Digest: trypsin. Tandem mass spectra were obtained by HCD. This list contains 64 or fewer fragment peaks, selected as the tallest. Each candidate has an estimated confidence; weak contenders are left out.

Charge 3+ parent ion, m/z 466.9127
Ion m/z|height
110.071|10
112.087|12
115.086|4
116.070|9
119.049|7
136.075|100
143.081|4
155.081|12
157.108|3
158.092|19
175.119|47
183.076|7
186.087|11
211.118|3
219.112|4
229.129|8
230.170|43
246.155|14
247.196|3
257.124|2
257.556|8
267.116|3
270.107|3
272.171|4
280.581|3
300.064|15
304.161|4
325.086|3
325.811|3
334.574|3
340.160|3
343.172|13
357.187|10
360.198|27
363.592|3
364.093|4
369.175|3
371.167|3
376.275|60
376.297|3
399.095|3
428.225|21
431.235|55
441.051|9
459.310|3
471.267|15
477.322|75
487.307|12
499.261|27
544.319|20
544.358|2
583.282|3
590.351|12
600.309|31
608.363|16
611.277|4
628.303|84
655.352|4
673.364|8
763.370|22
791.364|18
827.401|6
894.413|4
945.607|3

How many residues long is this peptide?
10 residues in total.

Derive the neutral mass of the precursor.
(m/z − 1.00728) × 3 = 1397.716 Da.

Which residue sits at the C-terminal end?
Lysine, K.

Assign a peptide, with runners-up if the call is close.
RAEAAEYMTK(tmt) (confident)

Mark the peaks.
112.087 (imm. R-NH3), 115.086 (int. AA-CO), 136.075 (imm. Y), 143.081 (int. AA), 211.118 (b2-NH3), 230.170 (tag ion), 340.160 (b3-NH3), 357.187 (b3), 376.275 (y1), 428.225 (b4), 459.310 (y2-H2O), 471.267 (a5), 477.322 (y2), 499.261 (b5), 590.351 (y3-H2O), 600.309 (a6), 608.363 (y3), 611.277 (b6-NH3), 628.303 (b6), 763.370 (a7), 791.364 (b7)

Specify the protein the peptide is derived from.
Uncharacterized protein (CHLRE_07g335750v5, A8JCJ2), residues 693 to 702 (shared; other genes: 1).